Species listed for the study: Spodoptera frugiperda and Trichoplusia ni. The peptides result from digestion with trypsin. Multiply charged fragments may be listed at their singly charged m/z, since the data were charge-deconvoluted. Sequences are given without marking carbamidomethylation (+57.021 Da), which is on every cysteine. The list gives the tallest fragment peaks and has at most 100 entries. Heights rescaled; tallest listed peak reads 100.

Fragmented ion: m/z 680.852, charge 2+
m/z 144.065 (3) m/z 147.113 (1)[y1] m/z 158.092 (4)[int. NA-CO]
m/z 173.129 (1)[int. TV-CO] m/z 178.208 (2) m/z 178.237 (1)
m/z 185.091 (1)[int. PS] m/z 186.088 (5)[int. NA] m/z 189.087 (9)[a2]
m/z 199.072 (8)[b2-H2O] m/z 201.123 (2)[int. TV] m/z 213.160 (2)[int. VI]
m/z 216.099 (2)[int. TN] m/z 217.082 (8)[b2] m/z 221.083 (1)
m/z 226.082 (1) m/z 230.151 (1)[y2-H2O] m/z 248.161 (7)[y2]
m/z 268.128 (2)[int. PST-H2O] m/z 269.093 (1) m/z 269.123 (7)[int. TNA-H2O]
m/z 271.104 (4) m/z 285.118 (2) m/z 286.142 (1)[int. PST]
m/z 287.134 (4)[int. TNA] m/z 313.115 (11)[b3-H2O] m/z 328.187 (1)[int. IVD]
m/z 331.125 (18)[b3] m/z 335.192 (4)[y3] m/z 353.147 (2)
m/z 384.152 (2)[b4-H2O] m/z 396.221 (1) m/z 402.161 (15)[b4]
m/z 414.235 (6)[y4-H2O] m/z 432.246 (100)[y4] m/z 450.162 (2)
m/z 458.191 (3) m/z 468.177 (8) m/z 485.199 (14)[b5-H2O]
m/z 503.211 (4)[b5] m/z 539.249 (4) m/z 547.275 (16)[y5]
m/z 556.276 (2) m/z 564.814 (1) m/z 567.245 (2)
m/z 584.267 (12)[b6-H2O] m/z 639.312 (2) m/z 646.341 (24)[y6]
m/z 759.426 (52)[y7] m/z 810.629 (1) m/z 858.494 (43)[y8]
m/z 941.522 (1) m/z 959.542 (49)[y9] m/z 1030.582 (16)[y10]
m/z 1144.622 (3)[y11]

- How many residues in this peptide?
  Peptide length = 13 residues.

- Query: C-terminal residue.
  It is lysine (K).

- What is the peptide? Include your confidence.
  1) DTNATVIVDPSTK, almost certain, 99%

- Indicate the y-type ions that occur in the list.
  y1, y2, y3, y4, y5, y6, y7, y8, y9, y10 and y11.